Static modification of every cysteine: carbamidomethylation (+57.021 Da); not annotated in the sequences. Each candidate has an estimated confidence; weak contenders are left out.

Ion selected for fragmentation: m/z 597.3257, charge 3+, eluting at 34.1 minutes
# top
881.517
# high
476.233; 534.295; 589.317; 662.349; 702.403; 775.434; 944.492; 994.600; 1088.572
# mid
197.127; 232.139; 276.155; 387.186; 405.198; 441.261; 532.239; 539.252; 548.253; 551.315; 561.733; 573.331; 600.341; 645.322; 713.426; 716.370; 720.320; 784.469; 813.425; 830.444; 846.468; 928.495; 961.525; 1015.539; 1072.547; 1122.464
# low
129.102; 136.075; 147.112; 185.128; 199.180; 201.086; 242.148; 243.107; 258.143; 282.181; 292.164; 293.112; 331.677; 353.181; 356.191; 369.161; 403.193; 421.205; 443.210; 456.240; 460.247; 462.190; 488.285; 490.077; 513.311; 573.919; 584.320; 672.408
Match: KYEIQLANQILAEEK
ID confidence: firm
Modified residues: none
Molecular formula: C80H132N20O26
Theoretical neutral mass: 1788.9622 Da
Precursor mass error: -3.8 ppm
Matched intensity: 52%
Bond coverage: 12 of 14
Measured neutral mass: 1788.955 Da
Identified fragments:
y1-H2O: 129.102
immonium Y: 136.075
y1: 147.112
LA internal: 185.128
AE internal: 201.086
IQ internal: 242.148
NQ internal: 243.107
y2-H2O: 258.143
y2: 276.155
b2: 292.164
YE internal: 293.112
b5++: 331.677
NQI internal: 356.191
y3-H2O: 387.186
b3-H2O: 403.193
y3: 405.198
b3: 421.205
LAEE internal: 443.210
y4: 476.233
b4: 534.295
y5: 589.317
b5-NH3: 645.322
b5: 662.349
y6: 702.403
b6: 775.434
y7-NH3: 813.425
b7: 846.468
y8: 944.492
y9: 1015.539
b9: 1088.572

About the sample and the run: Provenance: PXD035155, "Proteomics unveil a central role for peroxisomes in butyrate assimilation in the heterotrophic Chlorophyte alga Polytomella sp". Sampled organism(s): Polytomella sp. SAG 198.80. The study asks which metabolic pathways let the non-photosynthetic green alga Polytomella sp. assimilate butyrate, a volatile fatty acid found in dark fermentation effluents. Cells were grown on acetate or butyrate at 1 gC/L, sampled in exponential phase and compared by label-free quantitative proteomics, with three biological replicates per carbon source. Conditions of this sample: strain: SAG 198.80; material: cells; medium: HBP medium with butyrate (1 gC/L); time: exponential growth phase. Protease: trypsin. What were the spectra measured on? Q Exactive HF.